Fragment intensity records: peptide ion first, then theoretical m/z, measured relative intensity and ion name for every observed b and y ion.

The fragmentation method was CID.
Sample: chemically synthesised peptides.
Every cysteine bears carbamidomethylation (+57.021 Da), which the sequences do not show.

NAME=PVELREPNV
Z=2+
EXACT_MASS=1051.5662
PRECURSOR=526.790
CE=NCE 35
#m/z	height	ion
197.13	20	b2+
326.17	12	b3+
329.18	12	y3+
411.23	7	b7++
428.73	5	y7++
439.26	37	b4+
458.22	10	y4+
468.25	100	b8++
478.26	10	y8++
595.36	12	b5+
614.33	29	y5+
724.40	27	b6+
727.41	27	y6+
821.45	2	b7+
856.45	100	y7+
935.49	5	b8+
955.52	12	y8+

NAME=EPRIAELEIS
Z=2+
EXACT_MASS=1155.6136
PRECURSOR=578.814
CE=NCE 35
#m/z	height	ion
219.13	21	y2+
348.18	12	y3+
348.69	1	b6++
383.20	7	b3+
461.26	41	y4+
465.77	9	y8++
469.75	36	b8++
496.29	1	b4+
514.29	16	y9++
526.29	100	b9++
567.32	15	b5+
661.34	2	y6+
696.37	11	b6+
809.45	9	b7+
938.49	35	b8+

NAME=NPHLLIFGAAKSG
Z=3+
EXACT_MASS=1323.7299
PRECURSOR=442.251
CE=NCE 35
#m/z	height	ion
163.07	2	y2+
217.12	2	y5++
245.63	13	y6++
288.17	2	b5++
291.17	3	y3+
319.17	82	y7++
344.71	15	b6++
362.20	21	y4+
375.71	12	y8++
418.24	100	b7++
433.24	37	y5+
482.27	28	b9++
490.26	72	y6+
517.79	6	b10++
557.32	7	y11++
575.33	22	b5+
581.84	16	b11++
605.85	1	y12++
625.36	3	b12++
637.33	22	y7+
688.41	49	b6+
835.48	7	b7+
892.50	1	b8+

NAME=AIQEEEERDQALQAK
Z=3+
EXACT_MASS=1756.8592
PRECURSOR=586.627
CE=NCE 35
#m/z	height	ion
185.13	4	b2+
313.19	4	b3+
442.23	2	b4+
459.29	4	y4+
465.26	5	y8++
493.23	2	b8++
530.33	11	y5+
550.75	1	b9++
571.27	2	b5+
594.30	5	y10++
614.78	4	b10++
650.29	4	b11++
658.83	15	y11++
723.35	41	y12++
770.87	2	b13++
773.42	2	y7+
787.38	100	y13++
806.38	2	b14++

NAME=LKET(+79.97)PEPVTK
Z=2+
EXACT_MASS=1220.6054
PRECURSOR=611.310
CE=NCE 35
#m/z	height	ion
242.19	12	b2+
248.16	5	y2+
325.15	2	b5++
335.69	1	y6++
371.23	9	b3+
426.20	4	y7++
438.20	2	b7++
444.28	30	y4+
487.73	4	b8++
490.72	1	y8++
538.26	1	b9++
552.24	28	b4+
554.77	14	y9++
670.38	100	y6+
778.34	9	b6+
851.39	5	y7+
974.46	6	b8+
980.43	12	y8+
1075.51	2	b9+

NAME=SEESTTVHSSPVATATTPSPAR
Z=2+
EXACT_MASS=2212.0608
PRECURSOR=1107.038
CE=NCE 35
#m/z	height	ion
343.21	1	y3+
346.12	1	b3+
527.29	12	y5+
628.34	5	y6+
729.39	4	y7+
734.32	2	b7+
740.38	6	y15++
789.92	4	y16++
800.43	13	y8+
840.44	4	y17++
871.38	17	b8+
890.96	4	y18++
901.47	7	y9+
934.48	10	y19++
958.41	21	b9+
972.51	16	y10+
999.00	13	y20++
1045.44	22	b10+
1063.52	2	y21++
1071.58	5	y11+
1168.63	57	y12+
1241.56	6	b12+
1255.66	56	y13+
1312.60	5	b13+
1342.70	70	y14+
1413.65	4	b14+
1479.76	100	y15+
1484.69	2	b15+
1578.82	12	y16+
1585.73	3	b16+
1679.87	4	y17+
1686.78	7	b17+
1870.87	3	b19+

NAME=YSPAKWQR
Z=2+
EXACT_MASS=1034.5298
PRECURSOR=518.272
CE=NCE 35
#m/z	height	ion
175.12	13	y1+
251.10	4	b2+
274.15	2	b5++
303.18	6	y2+
309.18	1	y4++
367.19	1	b6++
393.22	100	y6++
419.19	5	b4+
431.22	2	b7++
436.74	13	y7++
489.26	16	y3+
547.29	1	b5+
617.35	7	y4+
688.39	4	y5+
733.37	2	b6+
785.44	15	y6+
861.43	4	b7+

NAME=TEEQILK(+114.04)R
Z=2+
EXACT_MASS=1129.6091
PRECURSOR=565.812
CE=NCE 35
#m/z	height	ion
175.12	6	y1+
231.10	17	b2+
322.22	2	y4++
360.14	15	b3+
417.26	56	y2+
450.77	23	y6++
478.76	2	b7++
488.20	19	b4+
515.29	4	y7++
530.34	100	y3+
601.28	30	b5+
643.42	38	y4+
714.37	18	b6+
771.48	28	y5+
900.53	25	y6+
956.50	12	b7+

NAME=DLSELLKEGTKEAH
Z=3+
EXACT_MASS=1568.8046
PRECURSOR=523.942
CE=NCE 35
#m/z	height	ion
156.08	2	y1+
227.11	3	y2+
229.12	6	b2+
316.15	1	b3+
321.66	6	y6++
356.16	1	y3+
450.23	5	y8++
484.25	2	y4+
506.77	9	y9++
558.28	2	b5+
563.32	7	y10++
627.84	8	y11++
642.32	3	y6+
671.36	100	b6+
672.36	17	b12++
707.87	3	b13++
771.36	2	y7+
899.46	1	y8+
928.50	2	b8+

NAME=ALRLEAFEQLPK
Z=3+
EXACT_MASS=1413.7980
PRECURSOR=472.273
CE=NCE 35
#m/z	height	ion
147.11	4	y1+
171.12	3	b3++
185.13	18	b2+
227.66	6	b4++
243.16	9	y4++
244.17	26	y2+
292.18	6	b5++
307.68	4	y5++
327.70	20	b6++
341.23	10	b3+
357.25	13	y3+
381.21	37	y6++
401.23	30	b7++
416.73	26	y7++
454.31	100	b4+
465.76	6	b8++
481.25	2	y8++
485.31	14	y4+
529.79	11	b9++
537.80	5	y9++
583.36	34	b5+
586.33	79	b10++
614.35	29	y5+
615.85	16	y10++
634.85	14	b11++
654.39	33	b6+
672.39	4	y11++
761.42	18	y6+
801.46	3	b7+
832.46	6	y7+
1058.56	2	b9+

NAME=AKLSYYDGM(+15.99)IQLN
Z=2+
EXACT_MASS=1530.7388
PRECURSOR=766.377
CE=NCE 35
#m/z	height	ion
246.14	9	y2+
313.22	4	b3+
363.69	2	b6++
374.20	7	y3+
400.26	7	b4+
487.29	5	y4+
523.24	1	b9++
563.32	19	b5+
579.78	2	b10++
634.32	2	y5+
643.81	38	b11++
691.34	83	y6+
700.35	100	b12++
726.38	37	b6+
730.86	2	y12++
806.37	15	y7+
841.41	23	b7+
898.43	3	b8+
969.43	25	y8+
1045.47	15	b9+
1132.50	12	y9+
1158.55	43	b10+
1219.53	6	y10+
1286.61	59	b11+
1332.61	9	y11+
1399.69	5	b12+

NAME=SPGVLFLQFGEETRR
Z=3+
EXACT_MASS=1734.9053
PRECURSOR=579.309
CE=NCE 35
#m/z	height	ion
185.09	3	b2+
242.11	6	b3+
341.18	8	b4+
447.73	1	y7++
454.27	4	b5+
511.75	4	y8++
561.31	3	y4+
568.30	10	y9++
601.33	1	b6+
641.83	37	y10++
698.37	100	y11++
747.91	16	y12++
776.42	71	y13++
824.94	5	y14++

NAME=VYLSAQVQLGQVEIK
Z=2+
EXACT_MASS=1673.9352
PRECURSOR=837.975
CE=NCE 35
#m/z	height	ion
260.20	7	y2+
263.14	4	b2+
376.22	8	b3+
389.24	21	y3+
463.26	5	b4+
488.31	30	y4+
534.29	9	b5+
571.33	2	y10++
606.85	2	y11++
616.37	25	y5+
650.37	7	y12++
662.35	24	b6+
673.39	100	y6+
706.91	48	y13++
761.42	58	b7+
786.47	55	y7+
788.44	9	y14++
889.48	27	b8+
914.53	87	y8+
1002.56	52	b9+
1013.60	57	y9+
1059.58	21	b10+
1141.66	42	y10+
1187.64	28	b11+
1212.69	26	y11+
1286.71	58	b12+
1299.73	36	y12+
1412.81	6	y13+
1415.75	20	b13+
1528.84	22	b14+

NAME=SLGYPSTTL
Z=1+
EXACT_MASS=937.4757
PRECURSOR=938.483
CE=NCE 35
#m/z	height	ion
421.23	2	y4+
518.28	100	y5+
605.29	3	b6+
681.35	10	y6+
706.34	8	b7+
738.37	14	y7+
807.39	11	b8+